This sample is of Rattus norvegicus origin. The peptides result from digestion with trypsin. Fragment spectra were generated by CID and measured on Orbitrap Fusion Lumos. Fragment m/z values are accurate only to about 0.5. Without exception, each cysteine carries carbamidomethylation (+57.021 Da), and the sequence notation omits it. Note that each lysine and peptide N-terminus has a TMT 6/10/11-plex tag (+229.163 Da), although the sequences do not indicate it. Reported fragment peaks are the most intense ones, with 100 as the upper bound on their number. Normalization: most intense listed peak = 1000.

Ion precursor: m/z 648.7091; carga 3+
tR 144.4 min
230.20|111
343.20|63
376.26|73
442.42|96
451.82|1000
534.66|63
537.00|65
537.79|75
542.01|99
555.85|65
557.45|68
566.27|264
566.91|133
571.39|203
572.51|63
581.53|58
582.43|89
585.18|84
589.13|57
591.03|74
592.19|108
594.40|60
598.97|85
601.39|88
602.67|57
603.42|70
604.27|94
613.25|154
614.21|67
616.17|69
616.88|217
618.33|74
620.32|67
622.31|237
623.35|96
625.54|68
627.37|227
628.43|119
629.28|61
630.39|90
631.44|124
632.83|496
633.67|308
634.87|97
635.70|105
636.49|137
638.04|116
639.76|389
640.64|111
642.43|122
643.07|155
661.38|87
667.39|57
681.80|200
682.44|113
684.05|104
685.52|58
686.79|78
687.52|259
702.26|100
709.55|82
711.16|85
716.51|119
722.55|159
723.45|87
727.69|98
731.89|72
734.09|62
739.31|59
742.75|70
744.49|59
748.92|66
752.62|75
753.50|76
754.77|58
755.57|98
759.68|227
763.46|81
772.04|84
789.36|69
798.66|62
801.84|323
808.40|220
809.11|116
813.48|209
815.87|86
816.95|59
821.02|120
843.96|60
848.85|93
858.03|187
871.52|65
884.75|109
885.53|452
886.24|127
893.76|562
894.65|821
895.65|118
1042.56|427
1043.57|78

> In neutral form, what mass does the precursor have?
It comes to 1943.105 Da, via (m/z − 1.00728) × 3.

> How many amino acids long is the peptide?
Residues: 12.

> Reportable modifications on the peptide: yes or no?
No, none to report.

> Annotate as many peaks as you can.
661.38 (y(3)); 789.36 (y(4)); 451.82 (y(5)^2); 566.27 (y(7)^2); 687.52 (y(9)^2); 808.40 (y(11)^2); 442.42 (b(2)); 571.39 (b(3)); 813.48 (b(5)); 1042.56 (b(7)); 642.43 (b(9)^2); 821.02 (b(10)^2); 885.53 (b(11)^2); 572.51 (b(3) M+1); 1043.57 (b(7) M+1)

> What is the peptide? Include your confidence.
VLELENDLQKER, 0.99